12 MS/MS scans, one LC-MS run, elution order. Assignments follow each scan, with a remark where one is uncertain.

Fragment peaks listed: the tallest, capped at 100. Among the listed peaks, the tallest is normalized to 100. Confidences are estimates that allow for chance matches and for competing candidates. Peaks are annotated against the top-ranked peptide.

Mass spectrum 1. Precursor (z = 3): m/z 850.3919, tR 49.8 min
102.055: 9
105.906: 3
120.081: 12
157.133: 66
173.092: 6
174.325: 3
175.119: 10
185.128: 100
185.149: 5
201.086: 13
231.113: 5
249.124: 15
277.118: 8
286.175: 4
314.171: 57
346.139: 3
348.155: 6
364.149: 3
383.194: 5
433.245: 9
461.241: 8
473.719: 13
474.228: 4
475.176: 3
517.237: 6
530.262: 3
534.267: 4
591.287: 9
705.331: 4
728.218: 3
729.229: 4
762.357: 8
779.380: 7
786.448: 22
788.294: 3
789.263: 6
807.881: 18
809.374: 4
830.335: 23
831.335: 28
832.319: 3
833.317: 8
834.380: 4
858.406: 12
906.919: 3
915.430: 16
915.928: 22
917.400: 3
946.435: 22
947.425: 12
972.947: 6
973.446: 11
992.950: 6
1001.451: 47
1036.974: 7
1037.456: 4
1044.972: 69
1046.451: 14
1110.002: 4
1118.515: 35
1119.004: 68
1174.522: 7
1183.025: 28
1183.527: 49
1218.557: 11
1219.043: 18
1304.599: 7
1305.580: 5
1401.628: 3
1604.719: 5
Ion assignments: y1 +R = 175.119, y6 = 534.267, y7 +G = 591.287, y8 +N = 705.331, y9 +G = 762.357, y11 +PS = 946.435, y11^2 = 473.719, y12^2 +S = 517.237, y15 +PSS = 1304.599, y17^2 +PR = 779.380, y18^2 +G = 807.881, y19^2 +T = 858.406, y20^2 +N = 915.430, y21^2 +D = 972.947, y22^2 +G = 1001.451, y23^2 +S = 1044.972, y24^2 +F = 1118.515, y25^2 +E = 1183.025, y26^2 +A = 1218.557, b2 +LA = 185.128, b3 +E = 314.171, b4 +F = 461.241, b22^2 = 1036.974, y20-NH3^2 = 906.919, y22-NH3^2 = 992.950, y24-NH3^2 = 1110.002, y25-NH3^2 = 1174.522, b5-H2O = 530.262, b9-H2O = 917.400, a2 = 157.133, a3 = 286.175, a4 = 433.245, internal AE-CO = 173.092, internal AE = 201.086, internal EF-CO = 249.124, internal EF = 277.118, internal EFS-H2O = 346.139, internal AEF = 348.155, internal EFS = 364.149, immonium E = 102.055, immonium F = 120.081, y20^2 iso1 = 915.928, y21^2 iso1 = 973.446, y25^2 iso1 = 1183.527
Plausible peptides:
* LAEFSGDNTGPRPSSSPSGNGGGSGTR [very high, 99%]

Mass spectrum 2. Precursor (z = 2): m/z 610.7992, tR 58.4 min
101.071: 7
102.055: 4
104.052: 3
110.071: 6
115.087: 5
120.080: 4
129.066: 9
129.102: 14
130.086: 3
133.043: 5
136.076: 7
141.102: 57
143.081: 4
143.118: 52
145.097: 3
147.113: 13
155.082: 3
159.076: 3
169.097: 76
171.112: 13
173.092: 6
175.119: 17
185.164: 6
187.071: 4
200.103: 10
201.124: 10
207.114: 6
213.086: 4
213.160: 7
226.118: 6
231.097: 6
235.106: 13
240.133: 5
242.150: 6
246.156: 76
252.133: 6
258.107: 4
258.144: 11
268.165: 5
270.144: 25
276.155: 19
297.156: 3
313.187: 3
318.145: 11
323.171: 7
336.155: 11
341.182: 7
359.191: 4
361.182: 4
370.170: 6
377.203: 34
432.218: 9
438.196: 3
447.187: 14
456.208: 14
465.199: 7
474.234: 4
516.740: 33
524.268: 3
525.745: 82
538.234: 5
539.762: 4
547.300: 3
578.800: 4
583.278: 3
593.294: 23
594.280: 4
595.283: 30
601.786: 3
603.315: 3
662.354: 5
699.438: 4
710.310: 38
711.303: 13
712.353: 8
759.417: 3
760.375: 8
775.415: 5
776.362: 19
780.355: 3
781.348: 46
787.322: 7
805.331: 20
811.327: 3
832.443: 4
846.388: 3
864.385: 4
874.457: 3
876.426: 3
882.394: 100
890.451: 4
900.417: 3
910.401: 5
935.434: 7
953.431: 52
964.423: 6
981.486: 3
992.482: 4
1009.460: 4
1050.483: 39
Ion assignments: y1 +R = 175.119, y2 +A = 246.156, y3 +D = 361.182, y4 +A = 432.218, y5 +Y = 595.283, y6 +D = 710.310, y7 +A = 781.348, y8 +T = 882.394, y9 +A = 953.431, y10 +P = 1050.483, y10^2 = 525.745, b2 +GI = 171.112, b3 +P = 268.165, y8-H2O = 864.385, y10-H2O^2 = 516.740, a2 = 143.118, internal PA-CO = 141.102, internal AT-CO = 145.097, internal AT-H2O = 155.082, internal AD-CO = 159.076, internal PA = 169.097, internal AT = 173.092, internal AD = 187.071, internal YA-CO = 207.114, internal YA = 235.106, internal PAT-H2O = 252.133, internal ADA = 258.107, internal PAT = 270.144, internal PATA = 341.182, internal PATAD = 456.208, immonium Y = 136.076
Plausible peptides:
* GIPATADYADAR [very high, 99%]

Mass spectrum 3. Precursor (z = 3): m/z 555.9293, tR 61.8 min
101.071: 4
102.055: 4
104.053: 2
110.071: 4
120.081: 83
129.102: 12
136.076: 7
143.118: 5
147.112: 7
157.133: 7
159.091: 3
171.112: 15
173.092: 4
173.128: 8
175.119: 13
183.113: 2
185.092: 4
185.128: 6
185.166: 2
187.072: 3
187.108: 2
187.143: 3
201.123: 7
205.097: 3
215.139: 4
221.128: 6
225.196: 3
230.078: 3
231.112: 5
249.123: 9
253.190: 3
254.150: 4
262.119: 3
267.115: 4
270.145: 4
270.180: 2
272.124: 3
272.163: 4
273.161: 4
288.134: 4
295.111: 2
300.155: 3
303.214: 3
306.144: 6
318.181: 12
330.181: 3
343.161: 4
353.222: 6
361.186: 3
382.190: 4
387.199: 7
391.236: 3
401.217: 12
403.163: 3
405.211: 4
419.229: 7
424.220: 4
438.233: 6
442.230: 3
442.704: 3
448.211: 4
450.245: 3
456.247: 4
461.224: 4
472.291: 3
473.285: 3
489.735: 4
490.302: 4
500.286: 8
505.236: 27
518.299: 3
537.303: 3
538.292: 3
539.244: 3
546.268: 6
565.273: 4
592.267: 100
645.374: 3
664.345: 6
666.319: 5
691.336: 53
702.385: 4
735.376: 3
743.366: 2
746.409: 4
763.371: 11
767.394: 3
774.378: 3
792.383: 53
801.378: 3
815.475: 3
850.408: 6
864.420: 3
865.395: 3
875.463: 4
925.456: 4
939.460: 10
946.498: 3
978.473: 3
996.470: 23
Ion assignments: y1 +R = 175.119, y2 +K = 303.214, y5 +LND = 645.374, y6 +T = 746.409, y7 +E = 875.463, y7^2 = 438.233, y8 +A = 946.498, y3-NH3 = 401.217, immonium Q = 101.071, immonium E = 102.055, immonium M = 104.053
Plausible peptides:
* M[Oxidation]SDEQLAETLNDKR [moderate, 65%]
* TSQM[Oxidation]HSITPTDFAGR selected as M+1 [very low, 5%]
Different peptides fit this precursor.
Further peaks fit a co-eluting peptide: LGFTVSGSGER/2 at m/z 555.28, with b2 = 171.112, b3 = 318.181, y3 = 361.186, b4 = 419.229, y5 = 505.236, b5 = 518.299, y6 = 592.267, y7 = 691.336, y8 = 792.383, y9 = 939.460, y10 = 996.470

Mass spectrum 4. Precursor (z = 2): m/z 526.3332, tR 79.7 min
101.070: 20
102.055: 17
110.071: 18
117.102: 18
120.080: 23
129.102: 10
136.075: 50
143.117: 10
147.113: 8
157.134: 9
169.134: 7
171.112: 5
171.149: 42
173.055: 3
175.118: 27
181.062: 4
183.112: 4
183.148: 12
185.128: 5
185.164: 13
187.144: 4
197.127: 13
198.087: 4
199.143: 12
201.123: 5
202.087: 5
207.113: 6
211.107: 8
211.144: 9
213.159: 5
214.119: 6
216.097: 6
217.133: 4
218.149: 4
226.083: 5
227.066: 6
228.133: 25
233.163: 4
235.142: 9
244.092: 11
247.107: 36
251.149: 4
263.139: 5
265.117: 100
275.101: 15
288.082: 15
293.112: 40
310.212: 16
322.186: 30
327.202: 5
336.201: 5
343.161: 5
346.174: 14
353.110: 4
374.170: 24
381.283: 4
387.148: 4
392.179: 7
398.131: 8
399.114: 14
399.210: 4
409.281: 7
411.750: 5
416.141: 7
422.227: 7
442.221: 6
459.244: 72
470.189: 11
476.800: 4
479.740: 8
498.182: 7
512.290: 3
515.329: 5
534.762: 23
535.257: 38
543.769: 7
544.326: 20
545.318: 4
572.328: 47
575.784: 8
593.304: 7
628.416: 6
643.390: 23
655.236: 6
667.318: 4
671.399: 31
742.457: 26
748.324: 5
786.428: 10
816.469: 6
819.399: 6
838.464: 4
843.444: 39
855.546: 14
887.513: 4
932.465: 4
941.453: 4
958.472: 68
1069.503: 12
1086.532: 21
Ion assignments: y1 +R = 175.118, y6 = 544.326, y7 +V = 643.390, y8 +V = 742.457, y9 +I = 855.546, y10^2 +P = 476.800, b2 +VP = 197.127, b3 +I = 310.212, b4 +V = 409.281, a2 = 169.134, a4 = 381.283
Plausible peptides:
* VPIVVGAGALR [high, 90%]
From protein: Similar to dihydrodipicolinate synthase (RL3247, Q1ME92)

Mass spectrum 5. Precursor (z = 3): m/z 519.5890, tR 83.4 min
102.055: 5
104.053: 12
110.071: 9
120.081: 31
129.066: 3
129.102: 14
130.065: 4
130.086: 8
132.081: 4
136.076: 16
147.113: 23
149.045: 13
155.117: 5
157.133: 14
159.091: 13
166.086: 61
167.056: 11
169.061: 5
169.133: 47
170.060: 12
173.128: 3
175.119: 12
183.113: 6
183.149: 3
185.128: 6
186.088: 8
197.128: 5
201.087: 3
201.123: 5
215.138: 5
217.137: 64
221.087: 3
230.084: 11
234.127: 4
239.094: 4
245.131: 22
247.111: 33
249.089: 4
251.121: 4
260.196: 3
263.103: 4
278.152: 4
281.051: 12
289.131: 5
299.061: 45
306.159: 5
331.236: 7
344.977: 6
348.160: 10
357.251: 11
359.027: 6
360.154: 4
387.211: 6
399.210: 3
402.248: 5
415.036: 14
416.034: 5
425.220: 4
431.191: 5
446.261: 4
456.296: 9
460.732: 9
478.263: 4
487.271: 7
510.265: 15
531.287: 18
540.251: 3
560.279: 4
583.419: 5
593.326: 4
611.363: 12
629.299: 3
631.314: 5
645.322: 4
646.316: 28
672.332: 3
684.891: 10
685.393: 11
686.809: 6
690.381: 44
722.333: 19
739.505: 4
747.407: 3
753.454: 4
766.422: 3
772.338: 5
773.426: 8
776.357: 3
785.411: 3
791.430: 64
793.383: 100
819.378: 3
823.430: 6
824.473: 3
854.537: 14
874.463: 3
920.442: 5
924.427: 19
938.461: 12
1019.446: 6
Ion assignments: y1 +K = 147.113, y2 +M = 278.152, y3 +F = 425.220, y4 +D = 540.251, y6 +TM = 772.338, y10^2 = 629.299, y11^2 +D = 686.809, y12^2 +A = 722.333, b2 +LA = 185.128, b7 = 785.411, y1-H2O = 129.102, y1-NH3 = 130.086, a2 = 157.133, immonium E = 102.055, immonium M = 104.053, immonium F = 120.081
Plausible peptides:
* LADRISETMDFMK [high, 90%]
Further peaks fit a co-eluting peptide: VM[Oxidation]TPFDALK/2 at m/z 519.28, with b2 = 247.111, y2 = 260.196, y3 = 331.236, b3 = 348.160, y4 = 446.261, y5 = 593.326, y6 = 690.381, y7 = 791.430, y8 = 938.461

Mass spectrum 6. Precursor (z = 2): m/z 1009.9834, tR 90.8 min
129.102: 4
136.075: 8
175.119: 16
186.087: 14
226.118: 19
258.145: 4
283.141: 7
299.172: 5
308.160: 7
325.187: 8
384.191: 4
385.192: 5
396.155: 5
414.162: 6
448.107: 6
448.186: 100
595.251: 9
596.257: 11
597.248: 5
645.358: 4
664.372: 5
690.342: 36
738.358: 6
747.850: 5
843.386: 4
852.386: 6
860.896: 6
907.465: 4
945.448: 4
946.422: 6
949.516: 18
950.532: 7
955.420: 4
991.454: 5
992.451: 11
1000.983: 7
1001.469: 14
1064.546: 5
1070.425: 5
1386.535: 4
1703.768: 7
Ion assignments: y1 +R = 175.119, y5 = 664.372, y7 +RE = 949.516, y8 +D = 1064.546, y10^2 +WE = 690.342, y11^2 +D = 747.850, y13^2 +PE = 860.896, b2 +GQ = 186.087, b3 +L = 299.172, b8 = 955.420, b9 +D = 1070.425, y13-NH3 = 1703.768, y13-NH3^2 = 852.386, precursor-H2O^2 = 1000.983, precursor-NH3^2 = 1001.469
Plausible peptides:
* GQLPEDWEDREQTLFR [very high, 99%]

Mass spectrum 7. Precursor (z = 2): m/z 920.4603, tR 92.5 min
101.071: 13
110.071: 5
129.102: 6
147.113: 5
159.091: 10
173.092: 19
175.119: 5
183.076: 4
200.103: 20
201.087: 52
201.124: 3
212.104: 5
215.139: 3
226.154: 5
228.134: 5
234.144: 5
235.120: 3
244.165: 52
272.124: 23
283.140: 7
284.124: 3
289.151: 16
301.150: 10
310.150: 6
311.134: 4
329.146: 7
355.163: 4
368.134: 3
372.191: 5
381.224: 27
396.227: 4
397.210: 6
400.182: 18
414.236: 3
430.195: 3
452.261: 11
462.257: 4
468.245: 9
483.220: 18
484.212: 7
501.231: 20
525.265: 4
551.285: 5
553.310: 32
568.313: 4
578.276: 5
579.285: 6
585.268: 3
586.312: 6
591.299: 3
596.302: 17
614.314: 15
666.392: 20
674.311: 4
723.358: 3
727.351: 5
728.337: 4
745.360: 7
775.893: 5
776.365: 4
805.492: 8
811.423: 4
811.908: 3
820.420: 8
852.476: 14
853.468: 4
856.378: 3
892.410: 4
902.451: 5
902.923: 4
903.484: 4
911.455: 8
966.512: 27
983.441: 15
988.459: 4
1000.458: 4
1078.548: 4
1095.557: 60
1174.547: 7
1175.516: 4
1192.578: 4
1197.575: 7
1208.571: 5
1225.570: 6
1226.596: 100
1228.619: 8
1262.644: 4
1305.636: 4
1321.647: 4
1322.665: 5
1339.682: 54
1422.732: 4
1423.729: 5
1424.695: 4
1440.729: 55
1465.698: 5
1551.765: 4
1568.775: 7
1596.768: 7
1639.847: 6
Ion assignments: y1 +K = 147.113, y2 +P = 244.165, y3 +H = 381.224, y4 +A = 452.261, y5 +T = 553.310, y6 +L = 666.392, y7 +W = 852.476, y8 +N = 966.512, y9 +E = 1095.557, y10 +M = 1226.596, y11 +L = 1339.682, y12 +T = 1440.729, y13 +Q = 1568.775, y14^2 +A = 820.420, b2 +AE = 201.087, b3 +A = 272.124, b4 +Q = 400.182, b5 +T = 501.231, b6 +L = 614.314, b7 +M = 745.360, y1-H2O = 129.102, y2-H2O = 226.154, y11-NH3 = 1322.665, y12-H2O = 1422.732, y13-NH3 = 1551.765, y13-H2O^2 = 775.893, y14-NH3^2 = 811.908, b2-H2O = 183.076, b5-H2O = 483.220, b6-H2O = 596.302, b7-H2O = 727.351, b8-H2O = 856.378, a2 = 173.092, precursor-H2O^2 = 911.455, internal AQ = 200.103, internal TL = 215.139, internal HP = 235.120, internal AQT-H2O = 283.140, internal AQT = 301.150, internal TAH = 310.150, internal EAQ-H2O = 311.134, internal EAQ = 329.146, internal AQTL = 414.236, internal EAQT = 430.195, immonium Q = 101.071, immonium H = 110.071, immonium W = 159.091, y12-H2O iso1 = 1423.729
Plausible peptides:
* AEAQTLMENWLTAHPK [very high, 99%]

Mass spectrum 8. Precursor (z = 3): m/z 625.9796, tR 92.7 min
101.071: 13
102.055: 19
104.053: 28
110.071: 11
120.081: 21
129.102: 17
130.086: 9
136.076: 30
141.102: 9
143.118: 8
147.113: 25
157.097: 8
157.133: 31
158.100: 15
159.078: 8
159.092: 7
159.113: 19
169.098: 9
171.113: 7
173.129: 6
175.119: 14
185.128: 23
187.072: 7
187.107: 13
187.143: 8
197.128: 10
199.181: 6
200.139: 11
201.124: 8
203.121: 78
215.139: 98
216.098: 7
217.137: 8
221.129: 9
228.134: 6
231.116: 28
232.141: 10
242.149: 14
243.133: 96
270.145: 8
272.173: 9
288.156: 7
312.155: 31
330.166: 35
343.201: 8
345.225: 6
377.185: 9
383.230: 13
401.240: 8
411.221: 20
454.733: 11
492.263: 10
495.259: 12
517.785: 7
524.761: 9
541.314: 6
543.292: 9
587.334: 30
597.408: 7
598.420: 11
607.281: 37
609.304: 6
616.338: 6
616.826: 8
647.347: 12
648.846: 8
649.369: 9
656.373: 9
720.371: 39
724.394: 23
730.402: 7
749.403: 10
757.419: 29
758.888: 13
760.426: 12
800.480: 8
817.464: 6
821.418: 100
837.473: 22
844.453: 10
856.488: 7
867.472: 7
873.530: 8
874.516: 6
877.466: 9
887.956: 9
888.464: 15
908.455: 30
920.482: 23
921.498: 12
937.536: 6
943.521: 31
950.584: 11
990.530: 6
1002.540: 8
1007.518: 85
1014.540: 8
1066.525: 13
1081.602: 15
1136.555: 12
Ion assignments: y1 +R = 175.119, y5 = 587.334, y6 +H = 724.394, y7 +I = 837.473, y9 +MI = 1081.602, y11^2 +SQ = 648.846, y13^2 +GY = 758.888, b2 +MV = 231.116, a2 = 203.121, immonium Q = 101.071, immonium E = 102.055, immonium M = 104.053, immonium H = 110.071, immonium Y = 136.076
Plausible peptides:
* MVEGYSQMIIHPAIMR [very high, 99%]
Further peaks fit a co-eluting peptide: LESVTLDM[Oxidation]LGR/2 at m/z 625.32, with y2 = 232.141, b2 = 243.133, b3 = 330.166, y3 = 345.225, y4 = 492.263, y6 = 720.371, y7 = 821.418, y8 = 920.482, y9 = 1007.518, y10 = 1136.555

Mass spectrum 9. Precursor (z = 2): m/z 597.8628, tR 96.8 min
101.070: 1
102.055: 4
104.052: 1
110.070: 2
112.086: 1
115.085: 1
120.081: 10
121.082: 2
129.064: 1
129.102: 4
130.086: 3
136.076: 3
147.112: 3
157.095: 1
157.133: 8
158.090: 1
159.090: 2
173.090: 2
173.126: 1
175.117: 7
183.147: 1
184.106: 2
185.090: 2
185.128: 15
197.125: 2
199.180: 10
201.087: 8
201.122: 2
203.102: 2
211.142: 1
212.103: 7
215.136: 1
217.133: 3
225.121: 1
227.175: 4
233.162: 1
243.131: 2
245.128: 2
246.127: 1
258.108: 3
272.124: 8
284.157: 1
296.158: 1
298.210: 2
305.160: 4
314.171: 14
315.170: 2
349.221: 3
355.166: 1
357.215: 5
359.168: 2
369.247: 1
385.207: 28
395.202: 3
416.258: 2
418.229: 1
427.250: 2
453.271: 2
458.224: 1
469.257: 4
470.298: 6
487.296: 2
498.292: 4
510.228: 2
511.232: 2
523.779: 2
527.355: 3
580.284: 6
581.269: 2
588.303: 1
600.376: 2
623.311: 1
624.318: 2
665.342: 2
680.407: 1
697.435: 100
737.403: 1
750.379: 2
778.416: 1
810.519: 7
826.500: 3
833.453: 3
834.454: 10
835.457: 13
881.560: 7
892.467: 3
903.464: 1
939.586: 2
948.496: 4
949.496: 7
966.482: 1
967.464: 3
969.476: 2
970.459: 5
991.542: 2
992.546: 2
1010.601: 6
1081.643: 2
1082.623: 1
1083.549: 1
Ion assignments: y1 +R = 175.117, y4 +GAL = 416.258, y5 +A = 487.296, y6 +L = 600.376, y7 +P = 697.435, y7^2 = 349.221, y8 +I = 810.519, y9 +A = 881.560, y10 +E = 1010.601, y11 +A = 1081.643, b2 +LA = 185.128, b3 +E = 314.171, b4 +A = 385.207, b5 +I = 498.292, y1-NH3 = 158.090, y7-NH3 = 680.407, b3-H2O = 296.158, a2 = 157.133, a4 = 357.215, a5 = 470.298, internal AE-CO = 173.090, internal IP-CO = 183.147, internal AE = 201.087, internal IP = 211.142, internal AEA = 272.124, immonium E = 102.055, immonium R-NH3 = 112.086
Plausible peptides:
* LAEAIPLAGALR [very high, 99%]
Further peaks fit a co-eluting peptide: AGELEGIPLGIK/2 at m/z 598.85, with b2 = 129.064, y1 = 147.112, b3 = 258.108, y5 = 527.355, y8 = 826.500, y9 = 939.586

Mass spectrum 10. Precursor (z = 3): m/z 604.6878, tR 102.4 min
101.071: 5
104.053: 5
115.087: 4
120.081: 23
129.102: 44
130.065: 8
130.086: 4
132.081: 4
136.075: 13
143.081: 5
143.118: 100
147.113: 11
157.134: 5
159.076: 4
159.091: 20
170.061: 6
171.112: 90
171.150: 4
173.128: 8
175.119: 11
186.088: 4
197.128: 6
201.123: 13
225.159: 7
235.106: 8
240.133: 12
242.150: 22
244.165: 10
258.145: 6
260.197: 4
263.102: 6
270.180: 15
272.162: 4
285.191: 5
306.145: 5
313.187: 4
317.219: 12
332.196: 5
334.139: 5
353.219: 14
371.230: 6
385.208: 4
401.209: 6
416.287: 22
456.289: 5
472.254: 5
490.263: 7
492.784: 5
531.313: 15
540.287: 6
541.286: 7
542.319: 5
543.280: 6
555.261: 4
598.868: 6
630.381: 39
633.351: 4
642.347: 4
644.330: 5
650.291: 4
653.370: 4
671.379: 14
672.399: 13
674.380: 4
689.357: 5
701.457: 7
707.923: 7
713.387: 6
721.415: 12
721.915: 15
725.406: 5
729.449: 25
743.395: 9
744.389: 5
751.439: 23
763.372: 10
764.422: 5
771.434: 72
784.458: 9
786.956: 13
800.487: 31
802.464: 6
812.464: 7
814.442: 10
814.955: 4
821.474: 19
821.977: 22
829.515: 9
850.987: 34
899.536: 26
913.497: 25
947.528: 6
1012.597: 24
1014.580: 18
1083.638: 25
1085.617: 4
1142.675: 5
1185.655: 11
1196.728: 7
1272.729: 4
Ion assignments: y1 +K = 147.113, y2 +L = 260.197, y3 +G = 317.219, y4 +V = 416.287, y5 +D = 531.313, y6 +V = 630.381, y7 +V = 729.449, y8 +A = 800.487, y10 +DV = 1014.580, y11 +K = 1142.675, y14^2 +GIE = 721.415, y16^2 +VT = 821.474, b2 +GI = 171.112, b3 +V = 270.180, b4 +T = 371.230, b9 = 913.497, y1-H2O = 129.102, y1-NH3 = 130.086, y16-H2O^2 = 812.464, b4-H2O = 353.219, a2 = 143.118, internal VTG-H2O = 240.133, internal VTG = 258.145, internal TGI = 272.162, internal DVAV = 385.208, y14^2 iso1 = 721.915, y16^2 iso1 = 821.977
Plausible peptides:
* GIVTGIEKDVAVVDVGLK [very high, 99%]
Further peaks fit a co-eluting peptide: LGAASAFLALKPSEVALR/3 at m/z 605.36, with y1 = 175.119, b3 = 242.150, b4 = 313.187, y6 = 674.380, y7 = 771.434, y8 = 899.536, y11 = 1196.728

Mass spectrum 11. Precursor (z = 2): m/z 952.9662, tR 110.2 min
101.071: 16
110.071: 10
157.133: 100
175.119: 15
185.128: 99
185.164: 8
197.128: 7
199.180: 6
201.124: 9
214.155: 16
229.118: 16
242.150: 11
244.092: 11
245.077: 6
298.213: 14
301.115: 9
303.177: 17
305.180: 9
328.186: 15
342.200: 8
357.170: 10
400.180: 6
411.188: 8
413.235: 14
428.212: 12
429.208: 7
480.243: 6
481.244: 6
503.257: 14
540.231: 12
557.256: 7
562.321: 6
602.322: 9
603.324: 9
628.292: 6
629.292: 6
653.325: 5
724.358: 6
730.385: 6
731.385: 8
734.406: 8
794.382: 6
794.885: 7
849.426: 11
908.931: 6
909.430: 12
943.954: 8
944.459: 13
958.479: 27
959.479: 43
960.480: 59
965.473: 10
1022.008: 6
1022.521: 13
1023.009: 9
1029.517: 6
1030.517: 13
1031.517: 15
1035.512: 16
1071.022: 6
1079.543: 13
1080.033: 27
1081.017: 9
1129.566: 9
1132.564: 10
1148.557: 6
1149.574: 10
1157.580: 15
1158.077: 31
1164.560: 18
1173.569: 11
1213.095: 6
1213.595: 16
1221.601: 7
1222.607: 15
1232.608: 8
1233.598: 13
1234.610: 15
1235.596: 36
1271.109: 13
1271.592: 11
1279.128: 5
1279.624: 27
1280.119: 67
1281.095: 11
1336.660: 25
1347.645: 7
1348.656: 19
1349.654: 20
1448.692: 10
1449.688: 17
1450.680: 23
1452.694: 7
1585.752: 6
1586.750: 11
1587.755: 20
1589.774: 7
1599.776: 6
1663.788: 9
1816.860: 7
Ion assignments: y3 +SAK = 305.180, y6 +SGL = 562.321, y8 +TA = 734.406, y9 +D = 849.426, y10 +W = 1035.512, y11 +E = 1164.560, y12 +A = 1235.596, y13 +I = 1348.656, y16 +ADE = 1663.788, b2 +QL = 242.150, b4 +AD = 428.212, b5 +E = 557.256, y2-NH3 = 201.124, b4-NH3 = 411.188, b5-NH3 = 540.231, b6-NH3 = 653.325, b7-NH3 = 724.358, a1 = 101.071, a2 = 214.155, precursor-H2O^2 = 943.954, precursor-NH3^2 = 944.459, y13 iso1 = 1349.654
Plausible peptides:
* QLADEIAEWDTASGLSAK [very high, 99%]

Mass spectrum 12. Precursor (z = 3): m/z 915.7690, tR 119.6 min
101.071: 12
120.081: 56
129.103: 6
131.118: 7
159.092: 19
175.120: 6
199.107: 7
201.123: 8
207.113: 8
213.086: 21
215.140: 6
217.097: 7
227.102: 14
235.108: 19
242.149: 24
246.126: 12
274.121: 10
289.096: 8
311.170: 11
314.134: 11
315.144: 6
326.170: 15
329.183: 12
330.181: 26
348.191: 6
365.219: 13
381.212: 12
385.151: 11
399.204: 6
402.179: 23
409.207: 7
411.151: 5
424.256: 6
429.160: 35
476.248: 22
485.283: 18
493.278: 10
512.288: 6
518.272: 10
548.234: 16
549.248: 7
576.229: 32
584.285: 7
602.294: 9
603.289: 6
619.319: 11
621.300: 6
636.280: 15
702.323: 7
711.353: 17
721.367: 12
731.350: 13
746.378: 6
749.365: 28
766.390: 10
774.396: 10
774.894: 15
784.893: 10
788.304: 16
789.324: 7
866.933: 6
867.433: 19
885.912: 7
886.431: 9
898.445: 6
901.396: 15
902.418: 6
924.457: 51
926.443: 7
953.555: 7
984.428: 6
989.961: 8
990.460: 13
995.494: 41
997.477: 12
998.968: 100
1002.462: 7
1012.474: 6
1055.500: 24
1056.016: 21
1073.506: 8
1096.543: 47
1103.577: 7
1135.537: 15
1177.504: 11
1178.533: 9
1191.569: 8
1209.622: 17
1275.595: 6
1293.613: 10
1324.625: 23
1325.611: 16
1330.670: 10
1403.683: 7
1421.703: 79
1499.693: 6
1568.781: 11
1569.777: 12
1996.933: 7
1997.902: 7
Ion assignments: y3 +SFK = 381.212, y4 +H = 518.272, y5 +T = 619.319, y6 +F = 766.390, y7 +T = 867.433, y8 +G = 924.457, y9 +A = 995.494, y10 +T = 1096.543, y11 +L = 1209.622, y13 +PD = 1421.703, y13^2 = 711.353, y14 +F = 1568.781, y14^2 = 784.893, y16^2 +SD = 885.912, y18 +PE = 1996.933, y18^2 = 998.968, y19^2 +L = 1055.500, y20^2 +C[Carbamidomethyl] = 1135.537, b2 +FS = 235.108, b3 +L = 348.191, b4 +Q = 476.248, b5 +C[Carbamidomethyl] = 636.280, b6 +L = 749.365, b10 = 1177.504, y1-H2O = 129.103, y5-NH3 = 602.294, y13-H2O = 1403.683, y18-H2O^2 = 989.961, y18-NH3^2 = 990.460, b2-H2O = 217.097, b3-H2O = 330.181, b6-H2O = 731.350, a2 = 207.113, a6 = 721.367, internal PE-CO = 199.107, internal SL = 201.123, internal PD = 213.086, internal LT = 215.140, internal PE = 227.102, internal LQ = 242.149, internal C[Carbamidomethyl]L-CO = 246.126, internal C[Carbamidomethyl]L = 274.121, internal QC[Carbamidomethyl] = 289.096, internal SLQ-H2O = 311.170, internal PES = 314.134, internal PDL = 326.170, internal SLQ = 329.183, internal LQC[Carbamidomethyl] = 402.179, internal PESD = 429.160, internal PESDF = 576.229, immonium Q = 101.071, immonium F = 120.081, y14 iso1 = 1569.777
Plausible peptides:
* FSLQC[Carbamidomethyl]LPESDFPDLTAGTFTHSFK [very high, 99%]

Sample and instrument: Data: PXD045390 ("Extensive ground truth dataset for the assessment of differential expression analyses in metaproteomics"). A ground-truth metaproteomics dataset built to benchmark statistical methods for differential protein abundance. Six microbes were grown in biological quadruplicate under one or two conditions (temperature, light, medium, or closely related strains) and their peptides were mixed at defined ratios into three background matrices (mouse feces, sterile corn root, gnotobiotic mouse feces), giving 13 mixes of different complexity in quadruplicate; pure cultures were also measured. Proteins were proteolysed with trypsin. Fragmentation by HCD; spectra measured on Orbitrap Exploris 480.